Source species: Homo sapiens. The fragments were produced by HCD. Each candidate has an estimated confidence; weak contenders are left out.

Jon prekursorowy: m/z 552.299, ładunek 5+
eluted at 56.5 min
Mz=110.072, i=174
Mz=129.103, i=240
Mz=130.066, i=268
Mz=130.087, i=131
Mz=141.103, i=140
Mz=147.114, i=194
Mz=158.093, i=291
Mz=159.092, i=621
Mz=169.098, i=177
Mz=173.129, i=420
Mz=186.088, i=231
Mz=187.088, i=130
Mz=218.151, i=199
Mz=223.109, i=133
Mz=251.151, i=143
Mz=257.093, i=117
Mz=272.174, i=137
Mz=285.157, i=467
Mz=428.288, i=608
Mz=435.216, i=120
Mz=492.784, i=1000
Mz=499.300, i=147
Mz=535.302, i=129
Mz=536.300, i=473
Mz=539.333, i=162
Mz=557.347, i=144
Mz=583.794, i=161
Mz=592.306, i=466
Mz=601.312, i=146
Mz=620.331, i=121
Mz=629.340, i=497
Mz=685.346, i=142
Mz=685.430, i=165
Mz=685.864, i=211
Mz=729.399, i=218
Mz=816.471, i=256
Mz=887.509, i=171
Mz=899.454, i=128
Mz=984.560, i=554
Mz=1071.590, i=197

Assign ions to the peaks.
147.114 y1, 218.151 y2, 428.288 y4, 685.430 y6, 816.471 y7, 887.509 y8, 984.560 y9, 492.784 y9^2, 1071.590 y10, 536.300 y10^2, 629.340 y11^2, 729.399 y13^2, 186.088 b2, 285.157 b3, 535.302 b5, 601.312 b12^2, 129.103 y1-18, 130.087 y1-17, 620.331 y11-18^2, 592.306 b12-18^2, 158.093 a2, 141.103 PA-28 internal, 169.098 PA internal, 251.151 IH internal, 110.072 imm(H), 159.092 imm(W)

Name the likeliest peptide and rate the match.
{"NAVIHLGHSNGTVSLWSPAMKEPLAK": 0.99}